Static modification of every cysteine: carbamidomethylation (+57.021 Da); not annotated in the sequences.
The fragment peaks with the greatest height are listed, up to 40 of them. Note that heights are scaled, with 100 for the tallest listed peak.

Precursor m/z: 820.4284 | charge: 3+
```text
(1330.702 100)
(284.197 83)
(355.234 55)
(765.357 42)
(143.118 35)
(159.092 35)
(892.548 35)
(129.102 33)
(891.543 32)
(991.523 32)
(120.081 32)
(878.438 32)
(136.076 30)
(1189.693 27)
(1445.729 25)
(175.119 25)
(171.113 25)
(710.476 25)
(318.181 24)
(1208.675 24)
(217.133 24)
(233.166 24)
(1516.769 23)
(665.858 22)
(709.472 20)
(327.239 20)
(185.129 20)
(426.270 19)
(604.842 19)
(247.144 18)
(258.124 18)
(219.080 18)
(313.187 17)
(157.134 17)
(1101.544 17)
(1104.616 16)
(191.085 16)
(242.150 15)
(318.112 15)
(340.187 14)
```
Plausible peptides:
  GILAIAWSMADPELLLSCGKDAK (90%)
Modified residues: only the fixed ones
Intensity explained: 62%
From protein: Protein transport protein Sec31A (SEC31A, O94979)
Residues the ladder does not order: G1-I2, I5-M9, P12-E13, S17-K23
Peak annotations: 765.36 [y7], 878.44 [y8], 991.52 [y9], 1104.62 [y10], 1330.70 [y12], 665.86 [y12^2], 1445.73 [y13], 1516.77 [y14], 171.11 [b2], 284.20 [b3], 355.23 [b4], 129.10 [y1-H2O], 143.12 [a2], 327.24 [a4], 157.13 [int. LA-CO], 185.13 [int. LA], 191.09 [int. SM-CO], 219.08 [int. SM], 258.12 [int. AW], 318.11 [int. MAD], 340.19 [int. PEL], 159.09 [imm(W)]

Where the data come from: Species sampled: Homo sapiens. The sample: clinical group: histologically normal; time: fetal; material: ovary; extract: basic reversed-phase peptide fractionation; method: basic reversed-phase fractionation, LTQ Orbitrap Elite; fraction: 04. enzyme=trypsin. Spectra were acquired by HCD fragmentation.